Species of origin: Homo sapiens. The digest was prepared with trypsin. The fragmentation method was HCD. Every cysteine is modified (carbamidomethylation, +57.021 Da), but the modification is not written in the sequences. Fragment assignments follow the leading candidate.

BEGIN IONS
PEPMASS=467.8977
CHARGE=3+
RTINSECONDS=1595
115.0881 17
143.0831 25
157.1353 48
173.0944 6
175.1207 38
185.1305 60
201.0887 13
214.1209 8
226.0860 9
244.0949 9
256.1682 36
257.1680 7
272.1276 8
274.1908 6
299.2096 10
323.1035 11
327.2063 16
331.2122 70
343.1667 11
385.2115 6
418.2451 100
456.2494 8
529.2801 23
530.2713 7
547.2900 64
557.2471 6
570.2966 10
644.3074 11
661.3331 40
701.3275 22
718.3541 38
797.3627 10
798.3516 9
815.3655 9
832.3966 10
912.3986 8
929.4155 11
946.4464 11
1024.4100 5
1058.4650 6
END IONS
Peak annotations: int AA-CO = 115.0881, int AA = 143.0831, a2 = 157.1353, int AE-CO = 173.0944, y1 = 175.1207, b2 = 185.1305, int AE = 201.0887, int AAA = 214.1209, int EN-H2O = 226.0860, int EN = 244.0949, b3 = 256.1682, int AAE = 272.1276, y2 = 274.1908, a4 = 299.2096, b4 = 327.2063, y3 = 331.2122, int AAAE = 343.1667, y4 = 418.2451, b5 = 456.2494, y5-H2O = 529.2801, y5 = 547.2900, b6 = 570.2966, y6-NH3 = 644.3074, y6 = 661.3331, y7-NH3 = 701.3275, y7 = 718.3541, y8-NH3 = 815.3655, y8 = 832.3966, y9-NH3 = 929.4155, y9 = 946.4464, y10-NH3 = 1058.4650
Best hit: IAAAENNGNESGVR
P(correct): 0.99
Other candidates: n/a
Mods: none
Chemical formula: C55H92N20O23
Monoisotopic mass: 1400.6644 Da
Precursor error: +4.9 ppm
Observed mass: 1400.671 Da